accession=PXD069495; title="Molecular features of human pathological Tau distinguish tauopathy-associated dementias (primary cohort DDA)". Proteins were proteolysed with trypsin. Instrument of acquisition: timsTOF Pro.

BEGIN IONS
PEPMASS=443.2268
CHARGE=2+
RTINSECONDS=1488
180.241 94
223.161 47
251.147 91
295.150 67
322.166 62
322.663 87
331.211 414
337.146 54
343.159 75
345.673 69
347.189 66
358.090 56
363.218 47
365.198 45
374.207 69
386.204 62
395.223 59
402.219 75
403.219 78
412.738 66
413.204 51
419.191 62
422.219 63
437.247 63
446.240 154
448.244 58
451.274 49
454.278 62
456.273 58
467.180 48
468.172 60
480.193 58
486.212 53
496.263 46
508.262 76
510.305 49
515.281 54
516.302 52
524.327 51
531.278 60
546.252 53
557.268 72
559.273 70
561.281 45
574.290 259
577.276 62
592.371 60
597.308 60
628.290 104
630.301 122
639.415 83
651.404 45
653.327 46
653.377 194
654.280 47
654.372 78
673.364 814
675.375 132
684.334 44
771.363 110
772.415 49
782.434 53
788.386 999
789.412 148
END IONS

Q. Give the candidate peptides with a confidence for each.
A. PDVQDGVR, almost certain

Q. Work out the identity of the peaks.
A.
  331.211 y3
  343.159 internal-DVQ
  446.240 y4
  557.268 y5-NH3
  574.290 y5
  673.364 y6
  771.363 y7-NH3
  788.386 y7

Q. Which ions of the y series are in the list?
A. y3, y4, y5, y6 and y7.

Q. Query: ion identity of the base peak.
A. m/z 788.386 corresponds to y7, i.e. the last 7 residues (DVQDGVR), charge 1+.

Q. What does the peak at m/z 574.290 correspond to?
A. m/z 574.290 represents y5, namely the last 5 residues (QDGVR), charge 1+.

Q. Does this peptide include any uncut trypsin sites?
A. Missed sites: 0.